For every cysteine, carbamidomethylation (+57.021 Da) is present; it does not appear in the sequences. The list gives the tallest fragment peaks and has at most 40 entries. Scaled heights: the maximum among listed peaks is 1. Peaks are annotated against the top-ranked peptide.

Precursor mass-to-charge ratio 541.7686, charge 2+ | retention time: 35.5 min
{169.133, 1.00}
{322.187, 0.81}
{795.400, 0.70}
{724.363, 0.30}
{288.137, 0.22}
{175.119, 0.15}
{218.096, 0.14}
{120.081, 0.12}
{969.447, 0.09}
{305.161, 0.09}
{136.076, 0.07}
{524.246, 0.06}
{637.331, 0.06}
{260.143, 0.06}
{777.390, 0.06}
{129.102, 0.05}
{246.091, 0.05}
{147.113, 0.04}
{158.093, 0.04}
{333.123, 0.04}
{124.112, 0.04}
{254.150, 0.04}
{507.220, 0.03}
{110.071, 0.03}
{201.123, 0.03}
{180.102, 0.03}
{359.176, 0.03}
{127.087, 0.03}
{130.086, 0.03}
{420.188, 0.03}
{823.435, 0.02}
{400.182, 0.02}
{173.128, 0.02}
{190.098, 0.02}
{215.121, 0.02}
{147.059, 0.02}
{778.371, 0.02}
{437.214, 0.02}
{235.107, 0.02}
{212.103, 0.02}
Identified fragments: 175.119 -> y1, 322.187 -> y2, 437.214 -> y3, 524.246 -> y4, 637.331 -> y5, 724.363 -> y6, 795.400 -> y7, 288.137 -> b2, 359.176 -> b3, 158.093 -> y1-NH3, 305.161 -> y2-NH3, 420.188 -> y3-NH3, 507.220 -> y4-NH3, 777.390 -> y7-H2O, 778.371 -> y7-NH3, 129.102 -> a1, 260.143 -> a2, 173.128 -> internal SL-CO, 201.123 -> internal SL, 120.081 -> immonium F
Plausible peptides:
- [+43.0058]-LMASLSDFR, 99%
Modifications: carbamylation on the N-terminus
Chemical formula: C46H75N13O15S
Calculated monoisotopic mass: 1081.5226 Da
Precursor error: +0.0 ppm
Intensity explained: 62%
Backbone bonds with an ion: 7 of 8
Protein match: Transforming growth factor beta-1-induced transcript 1 protein (TGFB1I1, O43294)
Residues: 161-169
Stretches of unproven order: L1-M2

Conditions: The sample was sourced from Homo sapiens. Sample conditions: clinical group: histologically normal; time: adult; material: platelets; extract: SDS-PAGE gel protein fractionation; method: gel fractionation, LTQ Orbitrap Velos; fraction: 28. Proteolysis: trypsin. Fragmentation was done with HCD.